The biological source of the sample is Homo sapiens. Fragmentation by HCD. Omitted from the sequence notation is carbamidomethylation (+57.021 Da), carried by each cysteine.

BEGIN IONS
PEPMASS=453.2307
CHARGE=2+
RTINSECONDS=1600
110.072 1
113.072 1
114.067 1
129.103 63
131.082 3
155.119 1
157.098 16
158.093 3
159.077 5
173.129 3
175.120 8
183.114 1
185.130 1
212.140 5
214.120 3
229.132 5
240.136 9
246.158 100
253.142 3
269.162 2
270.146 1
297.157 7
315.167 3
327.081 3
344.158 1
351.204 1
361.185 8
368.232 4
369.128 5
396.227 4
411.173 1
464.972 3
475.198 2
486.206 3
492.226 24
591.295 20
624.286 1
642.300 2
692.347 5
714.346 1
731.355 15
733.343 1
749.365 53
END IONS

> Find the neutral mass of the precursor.
904.447 Da, i.e. (m/z − 1.00728) × 2.

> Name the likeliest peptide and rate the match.
GVGTVMDAR
Probability correct: 99%

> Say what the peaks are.
a2: 129.103
GT-CO internal: 131.082
b2: 157.098
y1-NH3: 158.093
GT internal: 159.077
y1: 175.120
b3: 214.120
y2-NH3: 229.132
y2: 246.158
b4-H2O: 297.157
b4: 315.167
y3-NH3: 344.158
y3: 361.185
b5-H2O: 396.227
y4-NH3: 475.198
y4: 492.226
y5: 591.295
b7-H2O: 642.300
y6: 692.347
y7-H2O: 731.355
y7: 749.365

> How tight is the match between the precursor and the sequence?
The error is +3.5 ppm, given a calculated m/z of 453.2291.

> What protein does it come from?
Glucosamine-6-phosphate deaminase 1 (GNPDA1, P46926), residues 189 to 197 (not unique: other genes encoding it, 1).